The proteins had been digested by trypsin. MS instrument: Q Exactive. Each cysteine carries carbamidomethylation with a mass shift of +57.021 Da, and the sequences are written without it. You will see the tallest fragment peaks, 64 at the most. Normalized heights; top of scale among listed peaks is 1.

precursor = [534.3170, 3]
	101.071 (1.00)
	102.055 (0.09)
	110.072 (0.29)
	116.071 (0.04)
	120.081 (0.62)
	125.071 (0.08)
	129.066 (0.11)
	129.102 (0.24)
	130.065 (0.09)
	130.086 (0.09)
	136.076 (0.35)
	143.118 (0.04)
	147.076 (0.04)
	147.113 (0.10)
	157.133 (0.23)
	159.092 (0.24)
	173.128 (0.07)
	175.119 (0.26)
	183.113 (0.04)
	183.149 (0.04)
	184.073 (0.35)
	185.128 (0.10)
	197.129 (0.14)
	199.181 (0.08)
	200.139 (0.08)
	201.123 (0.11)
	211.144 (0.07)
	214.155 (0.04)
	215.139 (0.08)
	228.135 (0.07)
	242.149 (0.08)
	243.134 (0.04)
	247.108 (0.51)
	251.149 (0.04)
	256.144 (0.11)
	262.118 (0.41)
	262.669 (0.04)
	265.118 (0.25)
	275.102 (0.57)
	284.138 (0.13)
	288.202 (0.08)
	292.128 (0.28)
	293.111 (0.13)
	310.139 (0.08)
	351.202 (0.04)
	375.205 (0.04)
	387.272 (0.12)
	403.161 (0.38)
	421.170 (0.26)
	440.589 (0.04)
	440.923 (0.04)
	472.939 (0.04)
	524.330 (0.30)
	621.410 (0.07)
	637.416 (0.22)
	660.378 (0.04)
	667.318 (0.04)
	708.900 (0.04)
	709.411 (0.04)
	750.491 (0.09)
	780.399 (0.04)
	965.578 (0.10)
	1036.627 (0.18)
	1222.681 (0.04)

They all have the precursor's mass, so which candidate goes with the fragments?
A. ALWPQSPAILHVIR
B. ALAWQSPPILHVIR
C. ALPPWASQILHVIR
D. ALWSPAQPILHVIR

C - ALPPWASQILHVIR.

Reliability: confident
Peak labels: 101.07: Imm-Q, 110.07: Imm-H, 157.13: a2, 159.09: Imm-W, 175.12: y1, 185.13: b2, 262.67: y4++, 288.20: y2, 387.27: y3, 440.59: y11+++, 440.92: y11+++ iso1, 472.94: y12+++, 524.33: y4, 637.42: y5, 660.38: y11++, 667.32: int. PPWASQ, 708.90: y12++, 750.49: y6, 965.58: y8, 1036.63: y9